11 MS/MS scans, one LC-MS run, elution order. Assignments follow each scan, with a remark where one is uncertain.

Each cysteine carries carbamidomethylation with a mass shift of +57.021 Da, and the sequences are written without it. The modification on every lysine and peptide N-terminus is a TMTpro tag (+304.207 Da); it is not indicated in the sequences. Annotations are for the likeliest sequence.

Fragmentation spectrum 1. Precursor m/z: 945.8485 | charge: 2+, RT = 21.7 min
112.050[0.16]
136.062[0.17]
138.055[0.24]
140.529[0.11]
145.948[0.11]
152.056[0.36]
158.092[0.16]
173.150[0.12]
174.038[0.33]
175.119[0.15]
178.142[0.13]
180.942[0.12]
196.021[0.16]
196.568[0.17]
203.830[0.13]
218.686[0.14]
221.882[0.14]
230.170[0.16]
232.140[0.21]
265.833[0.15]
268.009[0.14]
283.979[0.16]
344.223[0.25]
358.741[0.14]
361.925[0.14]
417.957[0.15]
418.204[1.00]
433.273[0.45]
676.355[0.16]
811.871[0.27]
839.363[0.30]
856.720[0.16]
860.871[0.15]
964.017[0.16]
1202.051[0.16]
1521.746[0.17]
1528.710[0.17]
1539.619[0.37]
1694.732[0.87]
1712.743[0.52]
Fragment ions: 175.119 = y1+, 232.140 = y2+, 418.204 = y4+, 433.273 = b1+, 158.092 = y1-NH3+, 676.355 = b4-H3PO4+
Rank 1: QSSS[+79.9663]EQCS[+79.9663]DGEGR
Conf.: 30%
Runners-up: QS[+79.9663]SSEQCS[+79.9663]DGEGR [30%]; QSS[+79.9663]SEQCS[+79.9663]DGEGR [20%]; anything else [20%]
The peaks do not settle the modification site.

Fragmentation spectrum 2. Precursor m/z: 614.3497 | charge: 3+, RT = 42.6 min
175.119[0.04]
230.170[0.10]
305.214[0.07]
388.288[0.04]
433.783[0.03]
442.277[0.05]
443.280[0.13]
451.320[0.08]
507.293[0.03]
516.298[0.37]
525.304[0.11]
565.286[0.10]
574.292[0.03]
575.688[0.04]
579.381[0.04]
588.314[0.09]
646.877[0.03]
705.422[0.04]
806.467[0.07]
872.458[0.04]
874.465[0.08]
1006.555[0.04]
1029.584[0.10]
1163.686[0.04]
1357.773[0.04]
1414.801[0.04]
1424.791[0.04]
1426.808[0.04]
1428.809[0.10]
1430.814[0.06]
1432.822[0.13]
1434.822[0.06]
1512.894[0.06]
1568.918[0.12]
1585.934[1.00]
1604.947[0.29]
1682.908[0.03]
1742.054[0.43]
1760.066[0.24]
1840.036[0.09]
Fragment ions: 451.320 = y1+, 579.381 = y2+, 433.783 = b2++, 705.422 = y4-H3PO4+, 806.467 = y5-H3PO4+, 1006.555 = y7-H3PO4+, 646.877 = b7-H3PO4++, 305.214 = whole tag
Rank 1: KEATGS[+79.9663]QK
Conf.: 65%
Runners-up: KEAT[+79.9663]GSQK [25%]
The peaks do not settle the modification site.
Protein: ATP-binding cassette sub-family C member 5 (Abcc5, Q9R1X5)

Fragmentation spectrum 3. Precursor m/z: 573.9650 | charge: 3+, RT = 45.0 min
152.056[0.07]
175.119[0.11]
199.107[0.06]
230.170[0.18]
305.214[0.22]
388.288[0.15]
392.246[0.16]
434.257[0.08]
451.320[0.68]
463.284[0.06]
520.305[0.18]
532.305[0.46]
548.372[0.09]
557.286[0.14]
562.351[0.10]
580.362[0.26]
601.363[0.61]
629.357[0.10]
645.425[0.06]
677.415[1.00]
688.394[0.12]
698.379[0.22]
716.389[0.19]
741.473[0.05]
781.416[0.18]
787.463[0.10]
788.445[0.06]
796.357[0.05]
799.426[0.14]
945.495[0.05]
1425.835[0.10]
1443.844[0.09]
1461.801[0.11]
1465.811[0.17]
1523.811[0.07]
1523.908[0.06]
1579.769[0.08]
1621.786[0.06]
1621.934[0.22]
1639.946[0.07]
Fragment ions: 451.320 = y1+, 580.362 = y2+, 677.415 = y3+, 392.246 = b1+, 463.284 = b2+, 562.351 = y2-H2O+, 787.463 = y4-H2O+, 788.445 = y4-NH3+, 532.305 = b3-H3PO4+, 629.357 = b4-H3PO4+, 716.389 = b5-H3PO4+, 796.357 = b5-H2O+, 945.495 = b7-H3PO4+, 305.214 = whole tag
Rank 1: SAS[+79.9663]PSTQPEK
Conf.: 99%
Molecular formula: C58[13C]14H121N14[15N]4O27P
Mass error: -0.3 ppm
Cleavages seen: 5 of 9
Protein: Myeloid/lymphoid or mixed-lineage leukemia; translocated to, 6 (Mllt6, B1AR10)

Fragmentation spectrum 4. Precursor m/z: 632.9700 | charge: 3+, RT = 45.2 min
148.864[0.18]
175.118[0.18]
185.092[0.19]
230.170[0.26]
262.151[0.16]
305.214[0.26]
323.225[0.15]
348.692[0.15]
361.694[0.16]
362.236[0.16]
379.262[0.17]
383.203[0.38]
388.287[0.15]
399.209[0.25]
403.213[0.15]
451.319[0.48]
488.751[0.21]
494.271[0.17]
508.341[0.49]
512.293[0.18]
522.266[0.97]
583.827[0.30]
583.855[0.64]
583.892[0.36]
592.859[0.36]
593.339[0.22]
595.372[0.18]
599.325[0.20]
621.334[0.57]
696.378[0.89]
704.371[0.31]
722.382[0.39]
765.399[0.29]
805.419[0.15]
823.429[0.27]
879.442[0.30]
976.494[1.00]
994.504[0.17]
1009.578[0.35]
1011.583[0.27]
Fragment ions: 175.118 = y1+, 262.151 = y2+, 399.209 = y3+, 512.293 = y4+, 599.325 = y5+, 696.378 = y6+, 348.692 = y6++, 362.236 = b1+, 522.266 = b2+, 621.334 = b3+, 722.382 = b4+, 823.429 = b5+, 765.399 = y7-H3PO4+, 383.203 = y7-H3PO4++, 879.442 = y8-H3PO4+, 976.494 = y9-H3PO4+, 488.751 = y9-H3PO4++, 704.371 = b4-H2O+, 805.419 = b5-H2O+, 494.271 = a2+, 593.339 = a3+, 185.092 = int. PS, 305.214 = whole tag
Rank 1: GCVTTPNS[+79.9663]PSLHSR
Conf.: 99%
Molecular formula: C69[13C]7H127N22[15N]2O28PS
Mass error: -0.2 ppm
Cleavages seen: 11 of 13
Protein: Protein cordon-bleu (Cobl, Q5NBX1)

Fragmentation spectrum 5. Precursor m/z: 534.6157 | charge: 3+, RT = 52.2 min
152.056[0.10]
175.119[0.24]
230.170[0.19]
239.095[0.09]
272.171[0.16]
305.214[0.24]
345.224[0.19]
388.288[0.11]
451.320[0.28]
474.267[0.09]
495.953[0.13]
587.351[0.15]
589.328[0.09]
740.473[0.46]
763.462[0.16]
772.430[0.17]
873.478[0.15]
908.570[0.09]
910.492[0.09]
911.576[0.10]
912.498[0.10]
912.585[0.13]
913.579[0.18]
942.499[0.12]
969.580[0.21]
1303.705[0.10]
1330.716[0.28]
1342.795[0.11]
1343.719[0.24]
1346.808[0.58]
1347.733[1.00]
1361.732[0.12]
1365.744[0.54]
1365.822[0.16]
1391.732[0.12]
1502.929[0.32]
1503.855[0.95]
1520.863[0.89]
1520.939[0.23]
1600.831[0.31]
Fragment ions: 175.119 = y1+, 345.224 = y3+, 474.267 = y4+, 587.351 = y5+, 772.430 = y7+, 873.478 = y8+, 942.499 = y9-H3PO4+, 305.214 = whole tag
Rank 1: TRS[+79.9663]TGQLELGR
Conf.: 75%
Runners-up: T[+79.9663]RSTGQLELGR [10%]; TRST[+79.9663]GQLELGR [5%]
The peaks do not settle the modification site.
Protein: Arf-GAP with GTPase, ANK repeat and PH domain-containing protein 1 (Agap1, E9Q3K3)

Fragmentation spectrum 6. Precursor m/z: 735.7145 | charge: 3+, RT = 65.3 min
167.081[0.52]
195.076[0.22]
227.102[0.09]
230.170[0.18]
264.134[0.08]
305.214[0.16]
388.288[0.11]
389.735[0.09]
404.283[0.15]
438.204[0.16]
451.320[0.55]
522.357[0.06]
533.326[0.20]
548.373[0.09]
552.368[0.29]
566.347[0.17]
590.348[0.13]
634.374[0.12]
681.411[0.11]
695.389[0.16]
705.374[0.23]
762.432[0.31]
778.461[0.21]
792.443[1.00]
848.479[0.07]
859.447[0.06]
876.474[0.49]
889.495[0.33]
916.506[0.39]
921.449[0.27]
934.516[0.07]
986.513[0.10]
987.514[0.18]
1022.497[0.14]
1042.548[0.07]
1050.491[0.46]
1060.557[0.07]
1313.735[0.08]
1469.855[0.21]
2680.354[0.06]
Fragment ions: 451.320 = y1+, 552.368 = y2+, 681.411 = y3+, 778.461 = y4+, 389.735 = y4++, 404.283 = b1+, 533.326 = b2+, 634.374 = b3+, 762.432 = b4+, 876.474 = b5+, 1060.557 = b7+, 934.516 = y6-H3PO4+, 859.447 = b5-NH3+, 1042.548 = b7-H2O+, 848.479 = a5+, 305.214 = whole tag
Rank 1: VETQNPSLSS[+79.9663]PETK
Conf.: 75%
Runners-up: VETQNPSLS[+79.9663]SPETK [25%]
The peaks do not settle the modification site.
Protein: A-kinase anchor protein 13 (Akap13, E9Q394)

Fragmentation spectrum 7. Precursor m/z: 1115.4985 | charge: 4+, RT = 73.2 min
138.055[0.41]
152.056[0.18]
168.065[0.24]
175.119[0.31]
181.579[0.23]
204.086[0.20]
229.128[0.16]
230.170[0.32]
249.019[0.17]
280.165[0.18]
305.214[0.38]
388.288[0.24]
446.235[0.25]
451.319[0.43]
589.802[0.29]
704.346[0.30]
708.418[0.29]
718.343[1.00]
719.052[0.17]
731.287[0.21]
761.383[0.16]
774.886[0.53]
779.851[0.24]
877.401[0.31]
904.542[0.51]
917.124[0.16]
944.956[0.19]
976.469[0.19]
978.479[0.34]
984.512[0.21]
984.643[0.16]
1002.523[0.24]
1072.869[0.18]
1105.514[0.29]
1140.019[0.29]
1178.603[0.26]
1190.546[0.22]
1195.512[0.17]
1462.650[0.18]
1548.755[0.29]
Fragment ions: 175.119 = y1+, 446.235 = y4+, 877.401 = y8+, 976.469 = y9+, 1105.514 = y10+, 779.851 = y15++, 978.479 = b6+, 1178.603 = b8+, 589.802 = b8++, 718.343 = b10++, 1548.755 = b11+, 774.886 = b11++, 1140.019 = b18++, 1190.546 = b19++, 229.128 = y2-NH3+, 944.956 = b15-H2O++, 305.214 = whole tag
Rank 1: SRDAEDLSPCLPSSSQEDTAVPSS[+79.9663]PGPSDEVSNTEAEAR
Conf.: 65%
Runners-up: SRDAEDLSPCLPSSSQEDTAVPS[+79.9663]SPGPSDEVSNTEAEAR [15%]; anything else [20%]
The peaks do not settle the modification site.

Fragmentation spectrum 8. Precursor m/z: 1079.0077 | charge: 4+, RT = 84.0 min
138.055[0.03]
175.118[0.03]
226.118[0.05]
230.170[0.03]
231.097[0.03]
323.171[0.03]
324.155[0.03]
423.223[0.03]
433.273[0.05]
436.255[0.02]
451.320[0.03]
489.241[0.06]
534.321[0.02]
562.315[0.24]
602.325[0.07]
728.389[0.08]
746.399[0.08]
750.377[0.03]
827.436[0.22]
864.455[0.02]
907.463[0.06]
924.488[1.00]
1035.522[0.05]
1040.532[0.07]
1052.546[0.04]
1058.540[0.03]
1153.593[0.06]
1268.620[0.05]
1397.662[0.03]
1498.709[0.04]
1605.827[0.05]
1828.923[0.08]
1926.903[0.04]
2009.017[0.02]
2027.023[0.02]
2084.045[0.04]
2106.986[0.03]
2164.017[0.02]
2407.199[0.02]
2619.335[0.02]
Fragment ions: 175.118 = y1+, 489.241 = y4+, 602.325 = y5+, 827.436 = y7+, 924.488 = y8+, 1052.546 = y9+, 1153.593 = y10+, 1268.620 = y11+, 1397.662 = y12+, 1498.709 = y13+, 433.273 = b2+, 562.315 = b3+, 746.399 = b5+, 1058.540 = b9+, 907.463 = y8-NH3+, 1035.522 = y9-NH3+, 728.389 = b5-H2O+, 1040.532 = b9-H2O+, 1605.827 = b14-H3PO4+, 1926.903 = b17-H3PO4+, 534.321 = a3+, 226.118 = int. PQ, 231.097 = int. TE, 323.171 = int. PQP, 324.155 = int. PPE, 423.223 = int. PPEV, 436.255 = int. PPQL
Rank 1: GAEPSPGGTPQPS[+79.9663]RPGS[+79.9663]PTGPPEVITEDTQPPQLGQER
Conf.: 60%
Runners-up: GAEPSPGGT[+79.9663]PQPSRPGS[+79.9663]PTGPPEVITEDTQPPQLGQER [20%]; anything else [20%]
The peaks do not settle the modification site.

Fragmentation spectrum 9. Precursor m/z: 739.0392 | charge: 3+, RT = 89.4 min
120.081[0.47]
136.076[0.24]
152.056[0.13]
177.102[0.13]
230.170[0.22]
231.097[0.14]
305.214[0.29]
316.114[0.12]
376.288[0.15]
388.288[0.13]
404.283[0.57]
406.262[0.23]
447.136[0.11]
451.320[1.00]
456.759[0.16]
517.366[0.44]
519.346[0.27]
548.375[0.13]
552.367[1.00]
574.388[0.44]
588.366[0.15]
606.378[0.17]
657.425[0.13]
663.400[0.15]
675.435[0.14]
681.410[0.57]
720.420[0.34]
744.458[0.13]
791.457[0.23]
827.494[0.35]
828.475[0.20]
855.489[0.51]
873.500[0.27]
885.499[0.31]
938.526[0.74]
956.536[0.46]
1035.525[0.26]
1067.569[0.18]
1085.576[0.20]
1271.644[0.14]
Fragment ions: 451.320 = y1+, 552.367 = y2+, 681.410 = y3+, 828.475 = y4+, 885.499 = y5+, 404.283 = b1+, 517.366 = b2+, 574.388 = b3+, 675.435 = b4+, 663.400 = y3-H2O+, 657.425 = b4-H2O+, 744.458 = b5-H3PO4+, 873.500 = b6-H3PO4+, 376.288 = a1+, 231.097 = int. ET, 316.114 = int. EEG, 120.081 = imm F, 305.214 = whole tag
Rank 1: VLGTS[+79.9663]ETEEGFETK
Conf.: 90%
Runners-up: VLGTSET[+79.9663]EEGFETK [10%]
The peaks do not settle the modification site.
Molecular formula: C81[13C]14H154N17[15N]4O36P
Mass error: +0.2 ppm
Cleavages seen: 9 of 13
Protein: Rab11 family-interacting protein 5 (Rab11fip5, Q6ZQ33)

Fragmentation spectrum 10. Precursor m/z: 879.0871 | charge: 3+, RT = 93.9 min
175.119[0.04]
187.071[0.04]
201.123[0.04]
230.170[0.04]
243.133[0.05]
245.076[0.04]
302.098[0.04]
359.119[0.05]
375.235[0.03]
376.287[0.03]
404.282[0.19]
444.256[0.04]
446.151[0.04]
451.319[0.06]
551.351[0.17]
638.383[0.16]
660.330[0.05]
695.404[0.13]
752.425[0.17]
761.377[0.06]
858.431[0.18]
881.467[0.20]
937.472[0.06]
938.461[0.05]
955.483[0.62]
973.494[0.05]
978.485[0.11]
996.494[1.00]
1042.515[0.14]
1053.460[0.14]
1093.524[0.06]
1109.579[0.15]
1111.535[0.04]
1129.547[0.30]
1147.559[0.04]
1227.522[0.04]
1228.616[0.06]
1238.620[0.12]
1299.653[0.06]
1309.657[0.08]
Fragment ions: 175.119 = y1+, 375.235 = y3+, 1053.460 = y9+, 1227.522 = y11+, 404.282 = b1+, 551.351 = b2+, 638.383 = b3+, 695.404 = b4+, 752.425 = b5+, 881.467 = b6+, 996.494 = b7+, 1109.579 = b8+, 1238.620 = b9+, 1309.657 = b10+, 444.256 = y4-H3PO4+, 660.330 = y6-H3PO4+, 761.377 = y7-H3PO4+, 858.431 = y8-H3PO4+, 955.483 = y9-H3PO4+, 1042.515 = y10-H3PO4+, 1129.547 = y11-H3PO4+, 1228.616 = y12-H3PO4+, 1299.653 = y13-H3PO4+, 978.485 = b7-H2O+, 376.287 = a1+, 187.071 = int. GE, 201.123 = int. LS, 243.133 = int. LE, 245.076 = int. ED, 302.098 = int. GED, 359.119 = int. GGED
Rank 1: VFSGGEDLEAVSSPPTSES[+79.9663]LSR
Conf.: 85%
Runners-up: VFSGGEDLEAVSSPPTSESLS[+79.9663]R [5%]; VFSGGEDLEAVSSPPTS[+79.9663]ESLSR [5%]
The peaks do not settle the modification site.
Molecular formula: C103[13C]7H177N26[15N]2O44P
Mass error: +0.3 ppm
Cleavages seen: 14 of 21
Protein: Ribosomal protein S6 kinase delta-1 (Rps6kc1, Q8BLK9)

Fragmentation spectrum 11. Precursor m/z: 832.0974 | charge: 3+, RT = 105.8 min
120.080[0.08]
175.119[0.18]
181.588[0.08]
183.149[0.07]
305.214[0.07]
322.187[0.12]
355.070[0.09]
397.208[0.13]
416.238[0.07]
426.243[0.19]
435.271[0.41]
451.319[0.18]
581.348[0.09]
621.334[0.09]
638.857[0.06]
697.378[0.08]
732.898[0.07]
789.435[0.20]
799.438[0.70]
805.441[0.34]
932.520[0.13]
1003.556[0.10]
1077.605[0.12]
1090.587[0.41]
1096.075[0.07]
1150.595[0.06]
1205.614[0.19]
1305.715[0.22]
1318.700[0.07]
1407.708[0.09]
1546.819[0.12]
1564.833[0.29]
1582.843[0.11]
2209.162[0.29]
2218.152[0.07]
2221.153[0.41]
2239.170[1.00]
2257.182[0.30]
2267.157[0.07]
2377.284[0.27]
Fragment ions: 175.119 = y1+, 322.187 = y2+, 435.271 = y3+, 621.334 = y5+, 416.238 = y7++, 932.520 = y8+, 1003.556 = y9+, 1090.587 = y10+, 1205.614 = y11+, 1318.700 = y12+, 581.348 = b2-NH3+, 426.243 = b5-H3PO4++, 697.378 = b10-H3PO4++, 732.898 = b11-H3PO4++, 799.438 = parent-H3PO4+++, 397.208 = int. PIAD, 120.080 = imm F, 305.214 = whole tag
Rank 1: HRPSS[+79.9663]LNLDSATPIADLFR
Conf.: 65%
Runners-up: HRPS[+79.9663]SLNLDSATPIADLFR [30%]
The peaks do not settle the modification site.
Protein: Rho GTPase-activating protein 31 (Arhgap31, A6X8Z5)

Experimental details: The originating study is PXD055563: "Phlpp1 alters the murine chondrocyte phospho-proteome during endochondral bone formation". Sample: Mus musculus. Sample details: material: chondrocytes; extract: phosphopeptide enriched (Fe-NTA); fraction: 04. Protease used: trypsin. Which instrument? Orbitrap Fusion Lumos.